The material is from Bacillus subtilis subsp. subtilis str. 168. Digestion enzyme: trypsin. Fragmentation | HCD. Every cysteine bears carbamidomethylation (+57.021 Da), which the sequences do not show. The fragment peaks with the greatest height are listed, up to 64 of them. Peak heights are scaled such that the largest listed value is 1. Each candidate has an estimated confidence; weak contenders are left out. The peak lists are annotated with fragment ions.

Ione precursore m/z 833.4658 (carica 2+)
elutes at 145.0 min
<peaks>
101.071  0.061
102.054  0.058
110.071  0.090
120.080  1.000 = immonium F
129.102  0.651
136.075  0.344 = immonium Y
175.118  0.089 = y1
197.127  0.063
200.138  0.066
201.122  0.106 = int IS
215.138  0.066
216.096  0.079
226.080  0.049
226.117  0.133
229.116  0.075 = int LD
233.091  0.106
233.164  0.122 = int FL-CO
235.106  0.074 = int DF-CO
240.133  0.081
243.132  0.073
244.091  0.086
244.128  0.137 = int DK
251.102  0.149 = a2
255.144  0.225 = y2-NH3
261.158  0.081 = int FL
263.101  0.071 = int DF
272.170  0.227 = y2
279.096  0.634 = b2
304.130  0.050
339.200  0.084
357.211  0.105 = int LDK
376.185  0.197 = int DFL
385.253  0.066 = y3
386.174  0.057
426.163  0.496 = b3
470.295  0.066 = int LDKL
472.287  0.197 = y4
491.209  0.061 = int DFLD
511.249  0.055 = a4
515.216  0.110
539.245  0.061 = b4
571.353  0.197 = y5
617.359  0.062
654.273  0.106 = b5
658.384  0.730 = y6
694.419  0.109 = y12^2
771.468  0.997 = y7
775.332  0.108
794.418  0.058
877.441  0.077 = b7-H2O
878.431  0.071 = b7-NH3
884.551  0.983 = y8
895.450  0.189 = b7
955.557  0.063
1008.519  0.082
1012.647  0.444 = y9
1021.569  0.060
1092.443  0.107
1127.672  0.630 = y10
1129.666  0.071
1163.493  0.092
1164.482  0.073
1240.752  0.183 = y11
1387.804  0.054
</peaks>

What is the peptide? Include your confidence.
YDFLDKLISVSLPR, confident, 99%

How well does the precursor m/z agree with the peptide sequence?
The computed m/z is 833.4642; the error is therefore +2.0 ppm.